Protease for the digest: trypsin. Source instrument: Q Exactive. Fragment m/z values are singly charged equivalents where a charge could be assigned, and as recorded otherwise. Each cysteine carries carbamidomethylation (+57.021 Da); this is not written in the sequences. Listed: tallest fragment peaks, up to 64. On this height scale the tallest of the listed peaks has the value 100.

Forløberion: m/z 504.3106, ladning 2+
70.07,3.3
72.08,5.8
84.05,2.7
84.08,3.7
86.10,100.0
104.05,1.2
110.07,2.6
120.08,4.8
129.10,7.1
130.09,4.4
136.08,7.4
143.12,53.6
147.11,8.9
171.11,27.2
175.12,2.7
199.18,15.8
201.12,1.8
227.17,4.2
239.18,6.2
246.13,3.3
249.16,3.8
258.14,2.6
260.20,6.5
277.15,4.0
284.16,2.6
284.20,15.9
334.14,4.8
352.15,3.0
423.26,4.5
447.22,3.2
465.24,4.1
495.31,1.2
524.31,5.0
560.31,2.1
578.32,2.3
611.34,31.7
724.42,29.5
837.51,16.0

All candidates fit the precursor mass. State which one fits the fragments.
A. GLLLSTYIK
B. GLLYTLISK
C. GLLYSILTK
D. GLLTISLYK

Chosen: A (GLLLSTYIK).

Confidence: 99%
Fragment ions: 84.08 = K-NH3 immonium, 86.10 = L/I immonium, 129.10 = y(1)-H2O+, 130.09 = y(1)-NH3+, 136.08 = Y immonium, 143.12 = a(2)+, 147.11 = y(1)+, 171.11 = b(2)+, 199.18 = internal LL-CO, 201.12 = internal LS, 227.17 = internal LL, 249.16 = internal YI-CO, 260.20 = y(2)+, 277.15 = internal YI, 284.20 = b(3)+, 334.14 = internal STY-H2O, 352.15 = internal STY, 423.26 = y(3)+, 465.24 = internal LSTY, 495.31 = precursor-H2O++, 524.31 = y(4)+, 611.34 = y(5)+, 724.42 = y(6)+, 837.51 = y(7)+